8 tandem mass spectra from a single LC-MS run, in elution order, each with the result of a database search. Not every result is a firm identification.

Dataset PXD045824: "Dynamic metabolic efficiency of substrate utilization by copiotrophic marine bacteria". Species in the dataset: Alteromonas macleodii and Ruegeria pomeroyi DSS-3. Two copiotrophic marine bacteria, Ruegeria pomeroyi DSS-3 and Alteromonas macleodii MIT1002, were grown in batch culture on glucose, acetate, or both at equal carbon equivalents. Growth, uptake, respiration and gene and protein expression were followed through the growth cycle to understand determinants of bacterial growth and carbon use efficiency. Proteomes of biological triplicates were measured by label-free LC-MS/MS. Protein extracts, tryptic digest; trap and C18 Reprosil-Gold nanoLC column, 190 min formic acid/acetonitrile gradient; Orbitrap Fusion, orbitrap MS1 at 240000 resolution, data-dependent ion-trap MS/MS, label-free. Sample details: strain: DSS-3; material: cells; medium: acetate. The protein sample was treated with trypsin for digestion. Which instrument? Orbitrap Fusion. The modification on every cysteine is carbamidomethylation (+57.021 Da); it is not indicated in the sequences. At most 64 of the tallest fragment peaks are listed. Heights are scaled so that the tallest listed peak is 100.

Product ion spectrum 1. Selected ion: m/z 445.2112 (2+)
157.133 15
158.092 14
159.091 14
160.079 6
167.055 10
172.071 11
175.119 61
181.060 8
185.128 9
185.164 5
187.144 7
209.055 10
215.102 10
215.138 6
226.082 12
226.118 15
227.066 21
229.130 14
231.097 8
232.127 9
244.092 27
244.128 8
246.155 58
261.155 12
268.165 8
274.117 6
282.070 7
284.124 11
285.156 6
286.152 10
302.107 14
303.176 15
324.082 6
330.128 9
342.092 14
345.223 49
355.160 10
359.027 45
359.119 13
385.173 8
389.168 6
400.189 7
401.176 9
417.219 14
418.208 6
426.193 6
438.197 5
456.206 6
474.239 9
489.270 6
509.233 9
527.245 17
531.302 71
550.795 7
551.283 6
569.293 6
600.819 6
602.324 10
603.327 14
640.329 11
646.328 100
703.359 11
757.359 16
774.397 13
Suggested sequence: DQDWVAR
Estimated confidence: very high
Chemical formula: C38H56N12O13
Mass error: -1.3 ppm
Explained intensity: 51%
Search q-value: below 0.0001
Organism: Ruegeria pomeroyi
Order not fixed by the main ion series: D1-Q2
Peak identities:
158.092	y(1)-NH3
159.091	imm W
175.119	y(1)
226.082	b(2)-H2O
227.066	b(2)-NH3
229.130	y(2)-NH3
244.092	b(2)
246.155	y(2)
286.152	WV internal
342.092	b(3)-NH3
345.223	y(3)
359.119	b(3)
531.302	y(4)
646.328	y(5)
757.359	y(6)-NH3

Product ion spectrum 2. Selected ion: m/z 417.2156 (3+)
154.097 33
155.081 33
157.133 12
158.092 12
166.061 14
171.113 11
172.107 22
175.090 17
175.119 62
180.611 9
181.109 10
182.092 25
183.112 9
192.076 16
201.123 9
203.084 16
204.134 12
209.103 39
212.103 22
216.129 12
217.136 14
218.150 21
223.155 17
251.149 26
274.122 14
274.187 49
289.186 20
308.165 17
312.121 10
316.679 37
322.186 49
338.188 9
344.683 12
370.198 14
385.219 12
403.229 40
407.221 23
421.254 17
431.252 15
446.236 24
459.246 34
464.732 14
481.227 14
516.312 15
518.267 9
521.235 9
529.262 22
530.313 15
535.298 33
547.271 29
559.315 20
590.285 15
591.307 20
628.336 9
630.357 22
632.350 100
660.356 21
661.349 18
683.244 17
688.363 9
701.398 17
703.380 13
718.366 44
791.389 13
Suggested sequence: AHLHMLEEAAK
Estimated confidence: very high
Chemical formula: C54H88N16O16S
Mass error: -2.8 ppm
Explained intensity: 24%
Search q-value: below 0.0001
Organism: Ruegeria pomeroyi
Order not fixed by the main ion series: A1-H2, A10-K11
Peak identities:
181.109	a(2)
201.123	y(2)-NH3
209.103	b(2)
218.150	y(2)
289.186	y(3)
322.186	b(3)
431.252	a(4)
459.246	b(4)
464.732	y(8)^2
481.227	b(8)^2
529.262	y(5)-H2O
547.271	y(5)
590.285	b(5)
660.356	y(6)
791.389	y(7)
Apparently also in the isolation window: MAALGVDR (2+, m/z 416.72): y(1) 175.119, b(2) 203.084, b(3) 274.122, y(4) 446.236, y(5) 559.315, y(6) 630.357, y(7) 701.398

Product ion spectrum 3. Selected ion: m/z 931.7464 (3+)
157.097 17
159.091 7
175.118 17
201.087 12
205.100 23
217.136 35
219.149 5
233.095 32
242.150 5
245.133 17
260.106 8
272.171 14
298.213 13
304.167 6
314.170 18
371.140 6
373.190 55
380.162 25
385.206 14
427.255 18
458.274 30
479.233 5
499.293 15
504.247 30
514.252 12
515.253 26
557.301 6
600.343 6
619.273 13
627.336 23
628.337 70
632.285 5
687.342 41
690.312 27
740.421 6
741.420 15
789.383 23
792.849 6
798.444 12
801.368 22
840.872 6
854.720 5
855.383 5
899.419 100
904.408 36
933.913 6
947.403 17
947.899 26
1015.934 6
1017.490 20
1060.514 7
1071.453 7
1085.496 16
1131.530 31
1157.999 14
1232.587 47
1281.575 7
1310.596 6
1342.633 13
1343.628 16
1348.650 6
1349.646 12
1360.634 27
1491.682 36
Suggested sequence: TMFVGVQHPGEEGDSHWPDGGDSVPR
Estimated confidence: high
Chemical formula: C120H173N35O41S
Mass error: -2.7 ppm
Explained intensity: 32%
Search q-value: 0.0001
Organism: Ruegeria pomeroyi
Order not fixed by the main ion series: T1-M2, G5-Q7, P9-H16, P18-D19, G20-D22, S23-V24
Peak identities:
159.091	imm W
175.118	y(1)
205.100	a(2)
233.095	b(2)
272.171	y(2)
304.167	FVG internal
380.162	b(3)
458.274	y(4)
479.233	b(4)
687.342	y(7)
899.419	y(9)
947.403	y(18)^2
947.899	b(17)^2
1015.934	y(19)^2
1071.453	y(20)-NH3^2
1085.496	y(10)
1157.999	y(22)^2
Apparently also in the isolation window: MIQMQTNLDVADNSGAR (2+, m/z 932.44): b(2) 245.133, b(3) 373.190, b(5) 632.285, y(7) 690.312, y(8) 789.383, y(9) 904.408, y(10) 1017.490, y(11) 1131.530, y(12) 1232.587, y(13) 1360.634, y(14) 1491.682

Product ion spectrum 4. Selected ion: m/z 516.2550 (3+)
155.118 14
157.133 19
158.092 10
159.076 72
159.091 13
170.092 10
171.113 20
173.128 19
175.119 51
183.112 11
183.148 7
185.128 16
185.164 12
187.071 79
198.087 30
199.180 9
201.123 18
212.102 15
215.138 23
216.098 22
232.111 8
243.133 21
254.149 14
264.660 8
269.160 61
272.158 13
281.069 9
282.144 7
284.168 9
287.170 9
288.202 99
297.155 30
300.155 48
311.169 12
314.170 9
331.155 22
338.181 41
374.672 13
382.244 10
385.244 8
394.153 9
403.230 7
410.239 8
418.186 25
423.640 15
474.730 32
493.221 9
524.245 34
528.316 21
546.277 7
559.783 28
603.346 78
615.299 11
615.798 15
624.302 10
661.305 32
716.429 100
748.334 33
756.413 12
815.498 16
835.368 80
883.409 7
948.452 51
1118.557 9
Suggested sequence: DALEGILSSHGEYR
Estimated confidence: very high
Chemical formula: C66H103N19O24
Mass error: +0.5 ppm
Explained intensity: 56%
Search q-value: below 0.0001
Organism: Ruegeria pomeroyi
Order not fixed by the main ion series: D1-A2, G5-I6, G11-E12
Peak identities:
157.133	AL-CO internal
158.092	y(1)-NH3
159.076	a(2)
171.113	GI internal
173.128	LS-CO internal
175.119	y(1)
183.112	LS-H2O internal
185.128	AL internal
187.071	b(2)
201.123	LS internal
215.138	LE-CO internal
243.133	LE internal
272.158	a(3)
282.144	b(3)-H2O
300.155	b(3)
314.170	ALE internal
331.155	y(5)^2
338.181	y(2)
374.672	y(6)^2
418.186	y(7)^2
474.730	y(8)^2
524.245	y(4)
559.783	y(10)^2
615.299	y(11)-H2O^2
615.798	y(11)-H2O^2 M+1
624.302	y(11)^2
661.305	y(5)
748.334	y(6)
835.368	y(7)
948.452	y(8)
1118.557	y(10)
Apparently also in the isolation window: GGTVLSLDLR (2+, m/z 515.80): b(3) 216.098, y(2) 288.202, y(3) 403.230, y(5) 603.346, y(6) 716.429, y(7) 815.498

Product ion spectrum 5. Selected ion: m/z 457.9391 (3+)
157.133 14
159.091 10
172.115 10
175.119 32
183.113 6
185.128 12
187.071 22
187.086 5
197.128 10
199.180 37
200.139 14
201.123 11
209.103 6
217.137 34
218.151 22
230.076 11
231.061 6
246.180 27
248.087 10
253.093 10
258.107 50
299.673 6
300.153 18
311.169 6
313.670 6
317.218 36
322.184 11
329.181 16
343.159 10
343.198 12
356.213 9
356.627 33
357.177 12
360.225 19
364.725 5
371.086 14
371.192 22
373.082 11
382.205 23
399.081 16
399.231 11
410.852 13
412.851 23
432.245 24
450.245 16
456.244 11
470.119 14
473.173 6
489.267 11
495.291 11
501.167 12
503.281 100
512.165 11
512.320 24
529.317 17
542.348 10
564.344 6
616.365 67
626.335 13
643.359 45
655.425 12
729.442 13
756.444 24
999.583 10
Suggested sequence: MLKGVNILADAVK
Estimated confidence: very high
Chemical formula: C61H110N16O17S
Mass error: -0.1 ppm
Explained intensity: 45%
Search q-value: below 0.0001
Organism: Ruegeria pomeroyi
Order not fixed by the main ion series: M1-L2, G4-V5, V12-K13
Peak identities:
217.137	a(2)
246.180	y(2)
258.107	ADA internal
300.153	LAD internal
313.670	b(6)-NH3^2
317.218	y(3)
322.184	b(6)^2
357.177	ADAV internal
371.192	LADA internal
432.245	y(4)
503.281	y(5)
529.317	b(5)
564.344	y(11)^2
616.365	y(6)
626.335	b(6)-NH3
643.359	b(6)
756.444	b(7)
999.583	y(10)

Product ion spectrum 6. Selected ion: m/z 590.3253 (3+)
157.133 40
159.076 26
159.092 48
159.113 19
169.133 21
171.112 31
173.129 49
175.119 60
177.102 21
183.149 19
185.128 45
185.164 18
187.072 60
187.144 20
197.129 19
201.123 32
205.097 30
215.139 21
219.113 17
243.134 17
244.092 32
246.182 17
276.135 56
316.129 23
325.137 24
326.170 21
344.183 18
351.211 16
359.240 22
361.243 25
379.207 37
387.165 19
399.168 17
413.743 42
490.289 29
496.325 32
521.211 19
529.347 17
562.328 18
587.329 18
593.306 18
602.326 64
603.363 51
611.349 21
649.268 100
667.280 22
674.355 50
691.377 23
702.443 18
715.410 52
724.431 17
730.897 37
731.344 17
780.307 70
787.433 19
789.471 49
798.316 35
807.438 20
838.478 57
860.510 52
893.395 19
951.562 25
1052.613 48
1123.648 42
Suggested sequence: AGEGFALATINLDHLVK
Estimated confidence: high
Chemical formula: C80H129N21O24
Mass error: +1.2 ppm
Explained intensity: 14%
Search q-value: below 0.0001
Organism: Ruegeria pomeroyi
Order not fixed by the main ion series: A1-L7, H14-L15, V16-K17
Peak identities:
246.182	y(2)
496.325	y(4)
562.328	y(10)^2
611.349	y(5)
724.431	y(6)
838.478	y(7)
951.562	y(8)
1052.613	y(9)
1123.648	y(10)
Apparently also in the isolation window: ESNAHQMIASVIETLK (3+, m/z 590.97): y(3) 361.243, y(4) 490.289, b(6) 667.280, y(6) 702.443, y(7) 789.471, b(7) 798.316, y(8) 860.510

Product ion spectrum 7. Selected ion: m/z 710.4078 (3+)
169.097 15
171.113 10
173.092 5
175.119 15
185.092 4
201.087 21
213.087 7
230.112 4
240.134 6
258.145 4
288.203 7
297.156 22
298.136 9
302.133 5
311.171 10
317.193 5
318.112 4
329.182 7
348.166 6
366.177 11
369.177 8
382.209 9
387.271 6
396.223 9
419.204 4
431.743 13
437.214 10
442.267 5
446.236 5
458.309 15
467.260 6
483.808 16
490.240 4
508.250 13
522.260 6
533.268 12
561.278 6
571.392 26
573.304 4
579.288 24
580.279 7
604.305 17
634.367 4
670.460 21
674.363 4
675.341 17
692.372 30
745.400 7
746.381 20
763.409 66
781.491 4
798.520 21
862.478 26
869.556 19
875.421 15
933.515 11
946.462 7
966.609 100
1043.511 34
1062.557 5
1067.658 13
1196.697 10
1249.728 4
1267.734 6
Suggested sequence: EVHAAALAVAETPAQVIAVLR
Estimated confidence: very high
Chemical formula: C95H161N27O28
Mass error: +0.5 ppm
Explained intensity: 74%
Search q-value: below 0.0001
Organism: Ruegeria pomeroyi
Order not fixed by the main ion series: E1-H3
Peak identities:
169.097	PA internal
173.092	AE-CO internal
175.119	y(1)
201.087	AE internal
288.203	y(2)
297.156	PAQ internal
302.133	AET internal
348.166	b(3)-H2O
366.177	b(3)
382.209	b(8)^2
387.271	y(3)
396.223	PAQV internal
419.204	b(4)-H2O
431.743	b(9)^2
437.214	b(4)
458.309	y(4)
467.260	b(10)^2
483.808	y(9)^2
490.240	b(5)-H2O
508.250	b(5)
561.278	b(6)-H2O
571.392	y(5)
573.304	b(12)-H2O^2
579.288	b(6)
634.367	y(12)^2
670.460	y(6)
674.363	b(7)-H2O
692.372	b(7)
745.400	b(8)-H2O
763.409	b(8)
781.491	y(7)-NH3
798.520	y(7)
862.478	b(9)
869.556	y(8)
933.515	b(10)
966.609	y(9)
1062.557	b(11)
1067.658	y(10)
1196.697	y(11)
1249.728	y(12)-H2O
1267.734	y(12)
Apparently also in the isolation window: GLSALMADVTQPAEAAASEAAR (3+, m/z 710.69): b(2) 171.113, b(3) 258.145, y(3) 317.193, b(4) 329.182, b(5) 442.267, y(4) 446.236, y(5) 533.268, y(6) 604.305, y(7) 675.341, y(8) 746.381, y(9) 875.421, y(10) 946.462, y(11) 1043.511

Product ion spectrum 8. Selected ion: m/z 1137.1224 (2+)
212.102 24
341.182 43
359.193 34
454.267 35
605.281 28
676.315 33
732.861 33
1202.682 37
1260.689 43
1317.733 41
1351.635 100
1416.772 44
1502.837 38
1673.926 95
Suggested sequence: TGVTIQTAALDAMDVAATVALIK
Estimated confidence: low
Peak identities:
341.182	b(4)-H2O
359.193	b(4)
454.267	b(5)-H2O
1202.682	y(12)
1317.733	y(13)
1673.926	y(17)